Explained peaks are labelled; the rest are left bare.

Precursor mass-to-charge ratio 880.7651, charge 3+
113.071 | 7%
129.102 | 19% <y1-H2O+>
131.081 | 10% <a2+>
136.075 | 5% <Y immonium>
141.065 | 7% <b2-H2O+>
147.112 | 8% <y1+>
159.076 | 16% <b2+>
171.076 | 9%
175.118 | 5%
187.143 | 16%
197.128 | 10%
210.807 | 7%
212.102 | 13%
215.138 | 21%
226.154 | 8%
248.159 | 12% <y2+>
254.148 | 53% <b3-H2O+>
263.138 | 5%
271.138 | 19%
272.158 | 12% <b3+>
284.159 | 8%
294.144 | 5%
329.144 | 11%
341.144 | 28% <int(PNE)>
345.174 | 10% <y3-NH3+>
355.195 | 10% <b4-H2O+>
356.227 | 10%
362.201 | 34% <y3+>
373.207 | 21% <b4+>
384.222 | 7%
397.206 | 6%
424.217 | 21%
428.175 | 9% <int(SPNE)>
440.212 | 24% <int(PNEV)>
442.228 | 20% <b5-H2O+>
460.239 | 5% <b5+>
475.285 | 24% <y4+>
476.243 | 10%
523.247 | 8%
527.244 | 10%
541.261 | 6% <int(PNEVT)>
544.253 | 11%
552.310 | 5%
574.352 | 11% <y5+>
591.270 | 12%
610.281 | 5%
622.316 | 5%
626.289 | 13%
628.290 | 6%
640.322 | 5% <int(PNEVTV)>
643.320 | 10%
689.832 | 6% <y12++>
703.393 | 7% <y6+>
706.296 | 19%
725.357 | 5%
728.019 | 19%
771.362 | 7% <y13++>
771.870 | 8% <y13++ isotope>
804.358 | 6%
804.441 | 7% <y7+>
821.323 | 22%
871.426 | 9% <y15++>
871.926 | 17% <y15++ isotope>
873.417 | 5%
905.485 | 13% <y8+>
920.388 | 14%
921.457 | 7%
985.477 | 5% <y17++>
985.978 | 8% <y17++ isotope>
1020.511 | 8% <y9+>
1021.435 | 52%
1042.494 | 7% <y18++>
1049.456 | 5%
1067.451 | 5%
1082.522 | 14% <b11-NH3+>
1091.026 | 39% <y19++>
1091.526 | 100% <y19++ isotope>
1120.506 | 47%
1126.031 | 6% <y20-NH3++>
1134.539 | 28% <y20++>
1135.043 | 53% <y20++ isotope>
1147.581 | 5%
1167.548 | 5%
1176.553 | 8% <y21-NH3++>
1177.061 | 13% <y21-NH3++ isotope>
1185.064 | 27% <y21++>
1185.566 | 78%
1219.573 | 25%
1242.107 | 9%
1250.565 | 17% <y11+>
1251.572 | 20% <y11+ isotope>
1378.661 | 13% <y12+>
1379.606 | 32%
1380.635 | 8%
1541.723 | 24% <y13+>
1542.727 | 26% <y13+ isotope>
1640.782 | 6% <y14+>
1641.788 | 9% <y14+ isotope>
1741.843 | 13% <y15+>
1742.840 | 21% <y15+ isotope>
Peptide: GTITSPNEVTVYKDDDTTEVINTK
Conf.: high
Competing matches: n/a
Modified residues: none | Formula: C112H182N28O45 | Mass error: -3.0 ppm | Matched intensity: 58% | Backbone bonds with an ion: 20 of 23 | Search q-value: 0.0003 | Protein: Dihydrolipoyl dehydrogenase (LOC116287806, A0A6P8H1U8) | Residues: 156-179 | Neutral mass: 2639.273 Da | Stretches of unproven order: G1-T2, E8-V9

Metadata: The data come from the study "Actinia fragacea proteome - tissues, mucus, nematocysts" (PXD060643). The sample analysed here came from Actinia fragacea. Experimental condition: extract: SDT buffer protein extract, trypsin digest. The proteins had been digested by trypsin. Run on Q Exactive HF.